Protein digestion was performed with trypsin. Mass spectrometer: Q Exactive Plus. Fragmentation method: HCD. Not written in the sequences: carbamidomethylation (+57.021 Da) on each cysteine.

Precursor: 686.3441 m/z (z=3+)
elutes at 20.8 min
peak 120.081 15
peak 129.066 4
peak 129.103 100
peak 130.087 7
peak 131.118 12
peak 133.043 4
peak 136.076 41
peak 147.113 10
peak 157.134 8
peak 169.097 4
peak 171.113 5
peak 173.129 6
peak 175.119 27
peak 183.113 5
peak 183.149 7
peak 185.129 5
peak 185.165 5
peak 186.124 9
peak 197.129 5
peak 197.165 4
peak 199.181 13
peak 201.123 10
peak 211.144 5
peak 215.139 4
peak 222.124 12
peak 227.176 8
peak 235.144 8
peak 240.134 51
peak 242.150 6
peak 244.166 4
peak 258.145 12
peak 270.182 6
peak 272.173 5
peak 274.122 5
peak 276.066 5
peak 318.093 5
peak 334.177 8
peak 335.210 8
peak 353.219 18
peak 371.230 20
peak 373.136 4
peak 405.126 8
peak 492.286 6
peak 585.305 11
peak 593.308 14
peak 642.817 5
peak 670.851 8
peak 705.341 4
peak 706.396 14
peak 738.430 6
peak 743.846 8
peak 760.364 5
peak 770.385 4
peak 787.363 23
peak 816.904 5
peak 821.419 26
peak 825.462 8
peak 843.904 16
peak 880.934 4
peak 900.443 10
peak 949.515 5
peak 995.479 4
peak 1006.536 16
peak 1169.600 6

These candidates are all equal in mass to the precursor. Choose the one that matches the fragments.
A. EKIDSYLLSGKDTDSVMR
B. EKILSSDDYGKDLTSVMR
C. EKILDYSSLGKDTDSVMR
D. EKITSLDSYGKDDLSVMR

EKILSSDDYGKDLTSVMR, candidate B. Matched b and y fragment ions: 5 for A, 15 for B, 6 for C and 5 for D.

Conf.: confident, 99%
Ion assignments:
- 136.076: immonium Y
- 173.129: LS-CO internal
- 175.119: y1
- 183.113: LS-H2O internal
- 186.124: GK internal
- 197.129: LT-H2O internal
- 199.181: IL-CO internal
- 201.123: LS internal
- 215.139: LT internal
- 227.176: IL internal
- 240.134: b2-H2O
- 258.145: b2
- 318.093: SDD internal
- 353.219: b3-H2O
- 371.230: b3
- 405.126: SSDD internal
- 585.305: y10^2+
- 593.308: y5
- 642.817: y11^2+
- 706.396: y6
- 743.846: y13^2+
- 787.363: y14^2+
- 821.419: y7
- 843.904: y15^2+
- 900.443: y16^2+
- 949.515: y8
- 1006.536: y9
- 1169.600: y10